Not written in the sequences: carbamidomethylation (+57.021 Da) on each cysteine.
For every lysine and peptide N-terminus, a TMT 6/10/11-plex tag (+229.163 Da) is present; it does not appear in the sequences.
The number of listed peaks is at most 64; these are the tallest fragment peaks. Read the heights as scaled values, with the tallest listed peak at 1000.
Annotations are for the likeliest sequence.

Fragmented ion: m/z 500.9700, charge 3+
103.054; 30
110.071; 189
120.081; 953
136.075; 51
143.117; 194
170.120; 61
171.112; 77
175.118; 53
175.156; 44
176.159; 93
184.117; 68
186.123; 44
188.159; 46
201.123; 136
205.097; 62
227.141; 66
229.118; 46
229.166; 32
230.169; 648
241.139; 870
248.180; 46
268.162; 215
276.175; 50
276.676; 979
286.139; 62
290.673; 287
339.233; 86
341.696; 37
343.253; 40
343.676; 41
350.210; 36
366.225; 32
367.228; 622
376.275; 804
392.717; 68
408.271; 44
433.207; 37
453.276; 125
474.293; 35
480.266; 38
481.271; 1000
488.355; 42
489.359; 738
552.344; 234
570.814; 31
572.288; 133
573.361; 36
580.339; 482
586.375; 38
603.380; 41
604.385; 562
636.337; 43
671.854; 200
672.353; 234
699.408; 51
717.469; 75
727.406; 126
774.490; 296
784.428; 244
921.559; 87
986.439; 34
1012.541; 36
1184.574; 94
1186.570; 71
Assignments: 376.275 (y1), 489.359 (y2), 604.385 (y3), 717.469 (y4), 774.490 (y5), 921.559 (y6), 367.228 (b1), 184.117 (b1(2+)), 481.271 (b2), 241.139 (b2(2+)), 580.339 (b3), 290.673 (b3(2+)), 727.406 (b4), 784.428 (b5), 392.717 (b5(2+)), 1012.541 (b7), 586.375 (y3-18), 339.233 (a1), 453.276 (a2), 552.344 (a3), 699.408 (a4), 143.117 (internal-GL-28), 171.112 (internal-GL), 201.123 (internal-LD-28), 205.097 (internal-FG), 229.118 (internal-LD), 286.139 (internal-GLD), 433.207 (internal-FGLD), 110.071 (immonium H), 120.081 (immonium F), 230.169 (cleaved tag)
Possible peptides: {"HNVFGLDLK": "near certain"}
Mods: only the fixed ones
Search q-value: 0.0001
Organism: Homo sapiens
Measured neutral mass: 1499.888 Da
Stretches of unproven order: none

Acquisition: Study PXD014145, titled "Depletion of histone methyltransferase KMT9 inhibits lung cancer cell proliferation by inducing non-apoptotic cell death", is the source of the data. The sample analysed here came from Homo sapiens. Sample details: strain: A549; material: cells; time: 3 days after transfection; medium: DMEM with 10% fetal calf serum; mixed conditions: siControl and siKMT9alpha knock-down, 4 replicates each. Peptides were generated by digestion with trypsin. Which instrument and fragmentation? Q Exactive and HCD.